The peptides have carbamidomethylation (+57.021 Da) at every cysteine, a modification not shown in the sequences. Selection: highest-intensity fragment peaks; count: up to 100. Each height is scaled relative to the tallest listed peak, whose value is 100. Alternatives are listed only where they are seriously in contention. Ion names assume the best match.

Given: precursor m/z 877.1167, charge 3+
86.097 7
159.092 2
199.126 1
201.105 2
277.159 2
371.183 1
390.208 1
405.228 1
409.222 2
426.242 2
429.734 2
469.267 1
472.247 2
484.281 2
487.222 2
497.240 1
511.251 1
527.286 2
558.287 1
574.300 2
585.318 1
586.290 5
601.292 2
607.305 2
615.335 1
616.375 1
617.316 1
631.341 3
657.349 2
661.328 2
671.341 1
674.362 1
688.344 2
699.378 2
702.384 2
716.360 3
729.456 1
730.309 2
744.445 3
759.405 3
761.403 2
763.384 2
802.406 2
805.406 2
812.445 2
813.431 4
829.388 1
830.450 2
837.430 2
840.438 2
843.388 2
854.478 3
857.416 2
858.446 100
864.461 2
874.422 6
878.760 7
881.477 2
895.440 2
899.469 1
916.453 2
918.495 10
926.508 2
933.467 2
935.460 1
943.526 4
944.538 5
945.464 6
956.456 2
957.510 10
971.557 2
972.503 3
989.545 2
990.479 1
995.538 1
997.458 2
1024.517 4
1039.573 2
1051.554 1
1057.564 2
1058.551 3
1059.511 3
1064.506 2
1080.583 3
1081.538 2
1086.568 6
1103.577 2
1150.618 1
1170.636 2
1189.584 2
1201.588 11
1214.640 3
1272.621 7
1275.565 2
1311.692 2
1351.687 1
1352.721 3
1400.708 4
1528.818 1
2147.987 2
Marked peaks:
426.242	y4
527.286	y5 +T
674.362	y6 +F
761.403	y7 +S
858.446	y8 +P
429.734	y8 2+
957.510	y9 +V
1086.568	y10 +E
1201.588	y11 +D
601.292	y11 2+
1272.621	y12 +A
1400.708	y13 +Q
484.281	b4
631.341	b5 +F
759.405	b6 +Q
830.450	b7 +A
943.526	b8 +I
1057.564	b9 +N
409.222	y4-NH3
657.349	y6-NH3
840.438	y8-H2O
1064.506	y20-H2O 2+
812.445	b7-H2O
926.508	b8-NH3
1039.573	b9-H2O
86.097	L/I immonium
Best hit: QLEIFQAINTAQADEVPSFTPGPR (very high, 99%)
Modifications: none; Chemical formula: C117H181N31O38; Error: +3.8 ppm; Share of listed intensity explained: 52%; Cleavages seen: 16 of 23; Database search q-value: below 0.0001

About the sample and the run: The analysed material came from Pseudomonas fluorescens. Protein digestion was performed with trypsin. Spectra were acquired on TripleTOF 6600.